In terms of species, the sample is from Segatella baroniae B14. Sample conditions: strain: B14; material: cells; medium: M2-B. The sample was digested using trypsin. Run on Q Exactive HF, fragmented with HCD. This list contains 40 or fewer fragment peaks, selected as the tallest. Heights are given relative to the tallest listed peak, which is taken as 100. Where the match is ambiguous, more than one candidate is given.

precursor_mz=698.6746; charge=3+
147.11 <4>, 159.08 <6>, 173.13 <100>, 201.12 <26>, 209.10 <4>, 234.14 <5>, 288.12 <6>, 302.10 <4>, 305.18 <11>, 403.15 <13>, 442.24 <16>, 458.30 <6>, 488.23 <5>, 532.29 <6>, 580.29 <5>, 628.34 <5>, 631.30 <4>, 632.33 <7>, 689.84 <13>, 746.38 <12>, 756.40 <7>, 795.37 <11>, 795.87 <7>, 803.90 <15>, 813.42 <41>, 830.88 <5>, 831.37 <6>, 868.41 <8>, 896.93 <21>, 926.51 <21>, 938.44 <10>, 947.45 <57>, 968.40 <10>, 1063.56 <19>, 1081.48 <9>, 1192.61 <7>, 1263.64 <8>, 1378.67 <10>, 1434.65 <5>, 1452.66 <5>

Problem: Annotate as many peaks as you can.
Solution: y1 +K (147.11); y2 +S (234.14); y3 +A (305.18); y4 +H (442.24); y6 +SV (628.34); y8 +GA (756.40); y9 +G (813.42); y10 +L (926.51); y11 +H (1063.56); y11^2 (532.29); y12 +E (1192.61); y13 +A (1263.64); y13^2 (632.33); y14 +D (1378.67); y14^2 (689.84); y15^2 +I (746.38); y16^2 +D (803.90); y17^2 +E (868.41); y18^2 +G (896.93); y19^2 +T (947.45); b2 +TV (201.12); b5 +TGE (488.23); b8 +DID (831.37); y16-NH3^2 (795.37); y19-H2O^2 (938.44); a2 (173.13); int TG (159.08); int HA (209.10); int TGE (288.12); int GED (302.10); int TGED (403.15)

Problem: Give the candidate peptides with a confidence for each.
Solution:
#1 TVTGEDIDAEHLGGASVHASK: 0.99